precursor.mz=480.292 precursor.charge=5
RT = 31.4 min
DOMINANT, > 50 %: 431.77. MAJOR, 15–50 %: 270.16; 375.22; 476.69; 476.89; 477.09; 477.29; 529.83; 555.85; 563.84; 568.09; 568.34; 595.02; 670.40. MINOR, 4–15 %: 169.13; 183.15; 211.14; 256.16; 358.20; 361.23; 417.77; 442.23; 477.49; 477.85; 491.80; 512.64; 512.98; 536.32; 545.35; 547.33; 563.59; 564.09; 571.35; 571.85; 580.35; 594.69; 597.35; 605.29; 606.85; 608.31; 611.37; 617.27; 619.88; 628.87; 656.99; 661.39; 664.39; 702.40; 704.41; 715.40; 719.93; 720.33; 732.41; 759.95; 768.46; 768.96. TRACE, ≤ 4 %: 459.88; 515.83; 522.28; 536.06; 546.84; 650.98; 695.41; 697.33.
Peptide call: RRPEPIIPVTQPRLAGAGGRKK
Estimated confidence: 90%
Modified residues: none | Calculated monoisotopic mass: 2396.4241 Da | Intensity explained: 69% | Cleavages seen: 9 of 21 | Protein: Symplekin (SYMPK, Q92797) | Observed mass: 2396.424 Da | Order taken from the database: R1-E4, P5-I6, P12-G16, G18-K22
Peak labels: 431.77 -> b7++, 670.40 -> y13++, 476.89 -> precursor-NH3^5, 375.22 -> b6++, 477.09 -> precursor-NH3^5 13C, 555.85 -> y11++, 476.69 -> precursor-H2O^5, 270.16 -> b4++, 595.02 -> b16+++ 13C, 529.83 -> b9++, 477.29 -> precursor-NH3^5 13C2, 545.35 -> y5, 594.69 -> b16+++, 768.96 -> y15++ 13C, 661.39 -> y13-H2O++, 768.46 -> y15++, 619.88 -> y12++, 512.98 -> y15+++ 13C, 547.33 -> y11-NH3++, 580.35 -> b10++, 512.64 -> y15+++, 571.85 -> b10-H2O++ 13C, 571.35 -> b10-H2O++, 759.95 -> y15-NH3++, 477.49 -> precursor-NH3^5 13C3, 719.93 -> y14++, 183.15 -> internal PI-CO, 611.37 -> y12-NH3++, 211.14 -> internal PI, 732.41 -> b6-NH3, 522.28 -> b4-NH3

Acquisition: The sample under study is from Homo sapiens. Recorded for this sample: strain: U2OS; treatment: hydroxyurea; time: 24 h; extract: His10-SUMO-2 conjugate purification (denaturing). The sample was digested using trypsin. Fragmentation by HCD.